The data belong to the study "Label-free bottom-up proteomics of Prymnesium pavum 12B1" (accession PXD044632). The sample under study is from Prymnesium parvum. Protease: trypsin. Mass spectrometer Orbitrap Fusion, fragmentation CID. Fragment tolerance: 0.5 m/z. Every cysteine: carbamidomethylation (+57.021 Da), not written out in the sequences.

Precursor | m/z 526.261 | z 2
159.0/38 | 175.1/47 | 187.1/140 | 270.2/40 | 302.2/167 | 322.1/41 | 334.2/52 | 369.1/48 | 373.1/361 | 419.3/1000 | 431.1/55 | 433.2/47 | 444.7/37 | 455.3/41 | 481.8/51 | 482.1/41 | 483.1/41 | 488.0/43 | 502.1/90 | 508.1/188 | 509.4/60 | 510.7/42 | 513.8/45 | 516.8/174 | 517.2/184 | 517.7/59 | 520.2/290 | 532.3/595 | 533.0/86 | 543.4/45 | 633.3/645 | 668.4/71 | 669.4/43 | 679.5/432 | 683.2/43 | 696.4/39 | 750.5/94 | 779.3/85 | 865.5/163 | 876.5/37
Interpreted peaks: y1 175.1; y2 322.1; y3 419.3; y4 532.3; y5 679.5; y6 750.5; y7 865.5; b2 187.1; b3 302.2; b4 373.1; b5 520.2; b6 633.3; b5-18 502.1; a2 159.0; precursor-18(2+) 517.2
Possible sequences:
* DADAFLPFR - secure, 99%
Modifications: none | Theoretical neutral mass: 1050.5134 Da | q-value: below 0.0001 | Protein: Anoctamin transmembrane domain-containing protein (AB1Y20_007017, A0AB34J212) | Position in protein: 1026-1034 | Measured neutral mass: 1050.507 Da | Residues the ladder does not order: D1-A2